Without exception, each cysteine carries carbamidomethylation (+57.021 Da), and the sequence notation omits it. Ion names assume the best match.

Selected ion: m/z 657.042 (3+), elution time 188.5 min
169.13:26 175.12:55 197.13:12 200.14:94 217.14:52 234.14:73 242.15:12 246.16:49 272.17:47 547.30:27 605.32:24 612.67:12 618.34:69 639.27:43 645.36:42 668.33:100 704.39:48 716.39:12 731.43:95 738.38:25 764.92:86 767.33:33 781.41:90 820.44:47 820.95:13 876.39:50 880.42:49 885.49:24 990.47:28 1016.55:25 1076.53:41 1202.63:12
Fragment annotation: 234.14: y2 | 547.30: y5 | 618.34: y6 | 731.43: y7 | 1016.55: y10 | 1202.63: y11 | 716.39: y13^2+ | 764.92: y14^2+ | 885.49: y16^2+ | 200.14: b2 | 820.44: y15-17^2+
Suggested sequence: AKIQPTKWDGILAALESK
Chance of being right: 0.50
Alternative assignments: AKLQPTKWDGILAALESK (0.50)

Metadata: The sample was prepared from Pseudomonas putida KT2440. Sample details: strain: PaW85 (KT2440 isogenic); material: whole cells; genotype: truA deletion; medium: M9 glucose + casamino acids; time: mid-log phase. The proteins were cleaved with trypsin. These spectra were measured on LTQ Orbitrap XL.